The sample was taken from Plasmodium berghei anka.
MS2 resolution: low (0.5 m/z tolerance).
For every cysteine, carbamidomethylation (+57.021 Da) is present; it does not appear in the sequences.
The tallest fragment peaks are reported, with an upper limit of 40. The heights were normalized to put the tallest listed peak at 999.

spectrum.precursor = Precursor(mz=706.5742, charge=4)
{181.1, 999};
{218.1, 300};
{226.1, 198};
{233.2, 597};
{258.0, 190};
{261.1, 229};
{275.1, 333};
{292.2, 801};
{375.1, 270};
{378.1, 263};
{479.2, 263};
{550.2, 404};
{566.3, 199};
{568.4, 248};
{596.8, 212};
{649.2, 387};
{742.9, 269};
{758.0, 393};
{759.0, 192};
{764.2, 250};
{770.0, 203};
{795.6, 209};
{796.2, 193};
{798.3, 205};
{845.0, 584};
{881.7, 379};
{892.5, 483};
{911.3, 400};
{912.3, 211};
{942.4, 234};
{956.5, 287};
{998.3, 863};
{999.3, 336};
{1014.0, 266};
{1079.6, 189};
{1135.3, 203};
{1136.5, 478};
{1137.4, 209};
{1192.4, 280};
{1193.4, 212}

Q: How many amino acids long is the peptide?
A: 24 residues in total.

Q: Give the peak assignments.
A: 218.1 (y_2), 292.2 (b_2), 378.1 (y_3), 479.2 (y_4), 550.2 (y_5), 568.4 (y_10^2+), 596.8 (y_11^2+ or b_10-H2O^2+), 649.2 (y_6), 742.9 (y_13^2+ or b_12-H2O^2+), 758.0 (y_20^3+), 764.2 (y_7), 795.6 (y_21^3+), 798.3 (y_14-H2O^2+), 845.0 (b_14^2+ or y_22^3+), 892.5 (y_16^2+), 911.3 (y_8), 956.5 (y_17^2+), 998.3 (y_9), 999.3 (y_9 13C), 1014.0 (y_18^2+), 1135.3 (y_10), 1136.5 (y_20^2+), 1192.4 (y_11), 1193.4 (y_11 13C)

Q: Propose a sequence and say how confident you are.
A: YQFINMDKGLEYEGHSFDVATCAK (confidence 0.99)

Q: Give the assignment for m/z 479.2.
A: mz=479.2; ion=y_4; description=the last 4 residues (TCAK), charge 1+

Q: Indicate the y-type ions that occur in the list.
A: y2, y3, y4, y5, y6, y7, y8, y9, y10, y11, y16, y17, y18, y20 and y21.

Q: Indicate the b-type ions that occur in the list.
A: b2.